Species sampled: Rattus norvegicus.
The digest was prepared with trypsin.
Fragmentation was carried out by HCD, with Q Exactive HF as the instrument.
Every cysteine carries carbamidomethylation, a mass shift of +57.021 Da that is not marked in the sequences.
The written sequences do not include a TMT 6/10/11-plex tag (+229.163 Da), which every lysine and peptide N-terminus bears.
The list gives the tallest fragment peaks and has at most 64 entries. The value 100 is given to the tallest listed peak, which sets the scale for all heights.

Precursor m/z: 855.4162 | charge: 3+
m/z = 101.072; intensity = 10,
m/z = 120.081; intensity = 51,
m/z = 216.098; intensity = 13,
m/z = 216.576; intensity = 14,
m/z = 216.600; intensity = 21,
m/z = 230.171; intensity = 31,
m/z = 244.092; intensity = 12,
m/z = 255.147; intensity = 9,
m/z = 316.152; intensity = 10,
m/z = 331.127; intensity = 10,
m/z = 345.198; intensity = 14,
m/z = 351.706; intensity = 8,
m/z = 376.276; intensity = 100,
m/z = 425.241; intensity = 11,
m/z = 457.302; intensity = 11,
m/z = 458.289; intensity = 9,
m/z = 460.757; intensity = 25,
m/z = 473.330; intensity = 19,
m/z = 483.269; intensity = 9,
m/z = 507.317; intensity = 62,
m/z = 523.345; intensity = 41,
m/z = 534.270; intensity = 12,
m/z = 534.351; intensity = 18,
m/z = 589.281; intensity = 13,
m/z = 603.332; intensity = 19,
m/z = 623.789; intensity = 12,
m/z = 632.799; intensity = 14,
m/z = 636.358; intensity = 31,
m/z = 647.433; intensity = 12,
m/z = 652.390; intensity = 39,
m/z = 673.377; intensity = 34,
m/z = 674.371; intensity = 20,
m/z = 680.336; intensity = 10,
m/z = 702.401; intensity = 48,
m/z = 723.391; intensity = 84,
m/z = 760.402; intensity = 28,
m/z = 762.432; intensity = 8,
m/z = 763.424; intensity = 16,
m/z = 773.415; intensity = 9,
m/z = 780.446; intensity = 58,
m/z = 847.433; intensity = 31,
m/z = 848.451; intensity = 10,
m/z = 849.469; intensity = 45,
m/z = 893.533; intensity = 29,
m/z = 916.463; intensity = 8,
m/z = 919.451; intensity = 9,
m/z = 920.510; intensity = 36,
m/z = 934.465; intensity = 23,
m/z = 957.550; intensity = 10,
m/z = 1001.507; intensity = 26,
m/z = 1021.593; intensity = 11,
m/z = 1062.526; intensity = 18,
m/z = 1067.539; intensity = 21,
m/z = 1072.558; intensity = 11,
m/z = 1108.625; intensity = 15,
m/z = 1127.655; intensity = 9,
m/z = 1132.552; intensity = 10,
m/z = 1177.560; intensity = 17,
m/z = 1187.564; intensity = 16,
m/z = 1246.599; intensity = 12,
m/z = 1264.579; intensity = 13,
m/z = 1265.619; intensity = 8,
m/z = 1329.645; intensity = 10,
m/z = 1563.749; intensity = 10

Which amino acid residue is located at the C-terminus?
Lysine [K].

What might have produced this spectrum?
VQSESSSQDSLDAFMSEMK, 0.99

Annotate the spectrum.
376.276 y1, 723.391 y4, 507.317 y2, 120.081 imm. F, 673.377 b4, 636.358 y3, 230.171 intact tag, 847.433 b6, 760.402 b5, 1001.507 y6, 934.465 b7, 1062.526 b8, 1177.560 b9, 1187.564 y8, 1264.579 b10, 216.098 QS internal, 244.092 QD internal, 1246.599 b10-H2O, 457.302 b2, 1072.558 y7, 1563.749 b13, 331.127 SQD internal, 316.152 DSL internal, 101.072 imm. Q, 916.463 b7-H2O
Apparently also in the isolation window: ATSNVFAM[+15.9949]FDQSQIQEFK/3 at m/z 855.78, with 523.345 y2, 603.332 b4, 652.390 y3, 702.401 b5, 780.446 y4, 849.469 b6, 893.533 y5, 920.510 b7, 1021.593 y6, 1067.539 b8, 1108.625 y7